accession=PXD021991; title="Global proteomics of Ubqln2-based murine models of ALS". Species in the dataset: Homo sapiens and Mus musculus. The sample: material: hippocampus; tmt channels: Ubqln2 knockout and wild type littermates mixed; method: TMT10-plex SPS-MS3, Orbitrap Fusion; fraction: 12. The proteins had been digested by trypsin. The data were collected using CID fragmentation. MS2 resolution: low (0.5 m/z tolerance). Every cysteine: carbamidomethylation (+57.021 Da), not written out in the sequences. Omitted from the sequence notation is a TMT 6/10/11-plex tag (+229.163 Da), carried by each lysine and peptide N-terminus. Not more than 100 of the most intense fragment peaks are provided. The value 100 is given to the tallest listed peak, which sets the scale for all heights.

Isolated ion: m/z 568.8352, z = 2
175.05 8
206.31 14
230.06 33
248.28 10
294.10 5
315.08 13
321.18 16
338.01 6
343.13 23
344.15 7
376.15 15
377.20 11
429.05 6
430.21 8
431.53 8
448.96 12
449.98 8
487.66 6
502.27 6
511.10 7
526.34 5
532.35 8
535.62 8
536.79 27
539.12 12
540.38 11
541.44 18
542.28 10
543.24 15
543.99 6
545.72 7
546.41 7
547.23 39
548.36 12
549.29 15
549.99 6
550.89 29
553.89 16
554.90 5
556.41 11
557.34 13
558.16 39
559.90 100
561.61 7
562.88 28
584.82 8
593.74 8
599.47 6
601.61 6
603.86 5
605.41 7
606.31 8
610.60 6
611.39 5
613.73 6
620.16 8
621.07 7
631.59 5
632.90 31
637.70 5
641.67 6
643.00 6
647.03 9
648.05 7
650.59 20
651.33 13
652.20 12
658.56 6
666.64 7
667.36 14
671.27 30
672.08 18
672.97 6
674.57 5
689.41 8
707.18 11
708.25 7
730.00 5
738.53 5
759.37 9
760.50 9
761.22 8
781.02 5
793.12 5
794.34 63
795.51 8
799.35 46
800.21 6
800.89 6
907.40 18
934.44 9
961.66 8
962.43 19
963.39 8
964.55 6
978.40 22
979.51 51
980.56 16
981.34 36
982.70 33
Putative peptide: LSQLQYR, 0.90
Molecular formula: C48[13C]4H86N13[15N]O14
Mass error: +0.5 ppm
Share of listed intensity explained: 29%
Bond coverage: 6 of 6
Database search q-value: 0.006
Residues the ladder does not order: none
Labelled peaks: 175.05: y1+, 315.08: a1+, 338.01: y2+, 343.13: b1+, 430.21: b2+, 558.16: b3+, 559.90: precursor-H2O++, 671.27: b4+, 707.18: y5+, 794.34: y6+, 795.51: y6+ 13C, 799.35: b5+, 800.21: b5+ 13C, 934.44: a6+, 962.43: b6+, 963.39: b6+ 13C